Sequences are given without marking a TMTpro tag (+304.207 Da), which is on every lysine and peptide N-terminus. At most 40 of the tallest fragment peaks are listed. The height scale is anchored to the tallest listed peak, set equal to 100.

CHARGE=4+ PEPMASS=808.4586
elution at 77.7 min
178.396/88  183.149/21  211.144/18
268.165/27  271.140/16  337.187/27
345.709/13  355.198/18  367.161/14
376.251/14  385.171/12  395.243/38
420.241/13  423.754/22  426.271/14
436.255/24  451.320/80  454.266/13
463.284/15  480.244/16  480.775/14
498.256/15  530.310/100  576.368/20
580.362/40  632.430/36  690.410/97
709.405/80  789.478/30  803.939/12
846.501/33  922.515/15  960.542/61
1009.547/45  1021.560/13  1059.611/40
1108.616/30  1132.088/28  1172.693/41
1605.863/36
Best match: ASLNVGNVLPLGSVPEGTIVSNVEEK (prob. 0.99)
Modifications: only the fixed ones
Monoisotopic mass: 3229.8055 Da
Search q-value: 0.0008
Protein match: Large ribosomal subunit protein uL2B (RPL2B, P0CX46)
Position in protein: 94-119
Taxon: Saccharomyces cerevisiae
What each peak is:
| m/z | ion |
|---|---|
| 690.410 | b4 |
| 709.405 | y3 |
| 451.320 | y1 |
| 960.542 | b7 |
| 1009.547 | y6 |
| 1172.693 | b9 |
| 1059.611 | b8 |
| 580.362 | y2 |
| 1605.863 | y12 |
| 846.501 | b6 |
| 1108.616 | y7 |
| 789.478 | b5 |
| 268.165 | int PLG |
| 183.149 | int LP-CO |
| 576.368 | b3 |
| 211.144 | int LP |
| 355.198 | int PLGS |
| 271.140 | int NVG |
| 922.515 | y5 |
| 463.284 | b2 |
| 498.256 | int PEGTI |
| 376.251 | b1 |
| 1021.560 | y17-NH3(2+) |
| 454.266 | int PLGSV |
| 385.171 | int PEGT |

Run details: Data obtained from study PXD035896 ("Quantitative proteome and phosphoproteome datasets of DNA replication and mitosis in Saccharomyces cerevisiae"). Derived from Saccharomyces cerevisiae. Sample details: strain: W303; material: cells; genotype: wild type; medium: YEPD (yeast extract, peptone, glucose); method: TMT isobaric labelling. The digestion used trypsin. How were the ions fragmented? By HCD.